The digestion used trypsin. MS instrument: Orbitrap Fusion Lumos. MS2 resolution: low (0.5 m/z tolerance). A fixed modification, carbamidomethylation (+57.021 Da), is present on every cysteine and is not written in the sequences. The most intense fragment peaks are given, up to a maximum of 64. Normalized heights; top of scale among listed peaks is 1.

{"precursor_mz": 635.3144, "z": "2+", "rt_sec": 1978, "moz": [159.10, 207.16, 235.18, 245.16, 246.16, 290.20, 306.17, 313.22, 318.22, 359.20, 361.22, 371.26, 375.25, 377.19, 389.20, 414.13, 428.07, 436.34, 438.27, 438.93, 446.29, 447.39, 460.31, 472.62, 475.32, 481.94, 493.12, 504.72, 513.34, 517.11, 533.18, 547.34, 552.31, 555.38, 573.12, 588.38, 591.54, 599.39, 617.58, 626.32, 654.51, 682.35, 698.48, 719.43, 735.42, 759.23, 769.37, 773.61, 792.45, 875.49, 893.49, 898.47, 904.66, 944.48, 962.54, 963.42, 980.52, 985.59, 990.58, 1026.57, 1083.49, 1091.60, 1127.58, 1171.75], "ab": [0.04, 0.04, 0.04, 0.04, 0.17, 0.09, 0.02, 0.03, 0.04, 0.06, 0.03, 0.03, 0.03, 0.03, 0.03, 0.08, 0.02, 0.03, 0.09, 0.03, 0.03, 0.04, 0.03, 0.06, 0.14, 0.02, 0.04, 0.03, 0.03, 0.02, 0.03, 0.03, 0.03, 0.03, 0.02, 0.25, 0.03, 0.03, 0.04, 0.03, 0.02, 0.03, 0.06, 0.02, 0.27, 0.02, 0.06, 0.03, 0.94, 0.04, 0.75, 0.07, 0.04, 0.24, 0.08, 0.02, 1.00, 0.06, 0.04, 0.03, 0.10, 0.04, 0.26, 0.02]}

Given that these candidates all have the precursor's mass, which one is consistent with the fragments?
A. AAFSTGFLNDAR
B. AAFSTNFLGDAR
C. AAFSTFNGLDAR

A.

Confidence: confident
Matched peaks: y9 = 980.52 | y7 = 792.45 | y8 = 893.49 | y6 = 735.42 | y10 = 1127.58 | y5 = 588.38 | y2 = 246.16 | y4 = 475.32 | y8-H2O²⁺ = 438.27 | b3 = 290.20 | y9-H2O = 962.54 | b4-H2O = 359.20 | y8²⁺ = 447.39 | y8-H2O = 875.49 | y3 = 361.22 | parent-H2O²⁺ = 626.32 | b5-H2O = 460.31 | b4 = 377.19 | b7 = 682.35